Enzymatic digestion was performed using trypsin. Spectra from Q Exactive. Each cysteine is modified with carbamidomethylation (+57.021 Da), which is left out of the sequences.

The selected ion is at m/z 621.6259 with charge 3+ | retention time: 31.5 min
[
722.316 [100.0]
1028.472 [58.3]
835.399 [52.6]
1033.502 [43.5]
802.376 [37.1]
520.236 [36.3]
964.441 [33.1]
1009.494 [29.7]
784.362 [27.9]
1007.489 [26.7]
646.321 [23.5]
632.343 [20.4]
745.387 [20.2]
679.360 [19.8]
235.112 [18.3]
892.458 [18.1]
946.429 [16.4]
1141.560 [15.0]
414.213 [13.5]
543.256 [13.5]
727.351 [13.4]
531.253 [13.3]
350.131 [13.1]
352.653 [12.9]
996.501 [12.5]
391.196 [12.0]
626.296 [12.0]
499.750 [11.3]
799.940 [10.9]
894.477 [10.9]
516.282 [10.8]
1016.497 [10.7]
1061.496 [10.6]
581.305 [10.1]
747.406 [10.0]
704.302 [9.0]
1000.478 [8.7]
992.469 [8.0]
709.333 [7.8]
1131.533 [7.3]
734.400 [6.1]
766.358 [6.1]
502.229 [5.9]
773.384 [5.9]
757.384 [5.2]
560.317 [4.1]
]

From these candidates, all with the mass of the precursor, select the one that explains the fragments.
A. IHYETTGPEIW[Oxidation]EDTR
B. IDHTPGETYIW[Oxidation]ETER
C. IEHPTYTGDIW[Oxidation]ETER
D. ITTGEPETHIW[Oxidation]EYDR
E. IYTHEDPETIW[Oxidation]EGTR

Which one? A, IHYETTGPEIW[Oxidation]EDTR.

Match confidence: probable, 90%
Labelled peaks: 391.20 -> y3, 520.24 -> y4, 722.32 -> y5, 835.40 -> y6, 964.44 -> y7, 1061.50 -> y8, 531.25 -> y8++, 414.21 -> b3, 543.26 -> b4, 802.38 -> b7, 1028.47 -> b9, 1141.56 -> b10, 502.23 -> y4-H2O, 704.30 -> y5-H2O, 352.65 -> y5-H2O++, 946.43 -> y7-H2O, 626.30 -> b5-H2O, 727.35 -> b6-H2O, 784.36 -> b7-H2O, 1000.48 -> a9